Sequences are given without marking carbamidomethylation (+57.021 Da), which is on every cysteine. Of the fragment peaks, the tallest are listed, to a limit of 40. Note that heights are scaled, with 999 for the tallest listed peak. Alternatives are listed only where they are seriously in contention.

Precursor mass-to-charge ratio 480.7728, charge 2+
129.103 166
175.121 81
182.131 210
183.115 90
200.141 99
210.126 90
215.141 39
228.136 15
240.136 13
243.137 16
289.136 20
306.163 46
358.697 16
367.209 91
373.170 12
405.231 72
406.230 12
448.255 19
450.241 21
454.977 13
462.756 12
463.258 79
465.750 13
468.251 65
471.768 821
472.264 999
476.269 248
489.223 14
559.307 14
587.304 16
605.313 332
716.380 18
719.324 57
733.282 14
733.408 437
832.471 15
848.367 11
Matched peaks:
- 472.264: prec-NH3++
- 471.768: prec-H2O++
- 733.408: y_6
- 605.313: y_5
- 476.269: y_4
- 200.141: a_2
- 367.209: y_6++
- 210.126: b_2-H2O
- 175.121: y_1
- 405.231: y_3
- 468.251: b_4-NH3
- 306.163: y_2
- 289.136: y_2-NH3
- 716.380: y_6-NH3
- 358.697: y_6-NH3++
- 587.304: y_5-H2O
- 228.136: b_2
- 832.471: y_7
First choice: QVKEAVMR
ID confidence: very high
Formula: C40H73N13O12S
Calculated monoisotopic mass: 959.5222 Da
Mass error: +9.2 ppm
Matched intensity: 81%
Bond coverage: 7 of 7
Protein: Toll/interleukin-1 receptor domain-containing adapter protein (TIRAP, P58753)
Position in protein: 208-215
Order taken from the database: none

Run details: In terms of species, the sample is from Homo sapiens. Digestion: trypsin. MS2 fragmentation method: HCD.